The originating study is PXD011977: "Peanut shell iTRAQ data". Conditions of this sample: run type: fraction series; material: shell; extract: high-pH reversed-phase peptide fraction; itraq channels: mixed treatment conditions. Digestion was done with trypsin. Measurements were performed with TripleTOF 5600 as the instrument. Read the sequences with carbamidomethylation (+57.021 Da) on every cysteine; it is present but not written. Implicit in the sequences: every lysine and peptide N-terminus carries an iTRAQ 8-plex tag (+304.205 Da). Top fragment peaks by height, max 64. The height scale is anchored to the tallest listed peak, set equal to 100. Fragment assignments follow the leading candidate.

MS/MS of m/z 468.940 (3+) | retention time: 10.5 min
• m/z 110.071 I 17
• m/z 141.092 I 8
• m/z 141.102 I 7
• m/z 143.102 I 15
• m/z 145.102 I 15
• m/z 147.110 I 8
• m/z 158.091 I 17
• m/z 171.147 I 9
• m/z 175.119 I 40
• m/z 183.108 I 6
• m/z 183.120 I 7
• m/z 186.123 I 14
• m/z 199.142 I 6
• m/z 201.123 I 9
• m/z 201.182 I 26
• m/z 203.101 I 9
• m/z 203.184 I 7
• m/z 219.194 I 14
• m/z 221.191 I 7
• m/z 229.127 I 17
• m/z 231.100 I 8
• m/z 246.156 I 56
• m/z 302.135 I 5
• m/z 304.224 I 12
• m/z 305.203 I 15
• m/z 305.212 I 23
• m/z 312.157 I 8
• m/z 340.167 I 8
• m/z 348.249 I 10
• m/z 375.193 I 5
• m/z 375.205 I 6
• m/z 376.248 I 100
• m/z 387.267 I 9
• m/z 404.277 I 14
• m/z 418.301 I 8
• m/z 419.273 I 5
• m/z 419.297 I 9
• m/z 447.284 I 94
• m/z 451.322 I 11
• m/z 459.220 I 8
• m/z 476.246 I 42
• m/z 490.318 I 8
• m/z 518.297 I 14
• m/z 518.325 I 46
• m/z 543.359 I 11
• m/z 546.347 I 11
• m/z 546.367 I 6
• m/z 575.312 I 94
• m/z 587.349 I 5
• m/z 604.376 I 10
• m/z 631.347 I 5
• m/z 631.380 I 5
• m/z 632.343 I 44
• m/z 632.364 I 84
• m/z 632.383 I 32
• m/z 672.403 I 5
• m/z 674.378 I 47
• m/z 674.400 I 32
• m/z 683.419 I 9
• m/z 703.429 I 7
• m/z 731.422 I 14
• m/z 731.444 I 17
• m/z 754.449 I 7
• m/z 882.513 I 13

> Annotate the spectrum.
mz,ion
175.119,y1
246.156,y2
375.193,y3
476.246,y4
575.312,y5
674.378,y6
376.248,b1
447.284,b2
518.325,b3
632.364,b4
731.444,b5
158.091,y1-17
229.127,y2-17
459.220,y4-17
348.249,a1
419.297,a2
171.147,internal VV-28
199.142,internal VV
201.123,internal VT
302.135,internal TEA
305.212,intact tag

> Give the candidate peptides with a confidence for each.
AAANVVVTEAR
Conf.: 0.99
Could also be: nothing close

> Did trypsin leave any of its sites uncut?
There are none.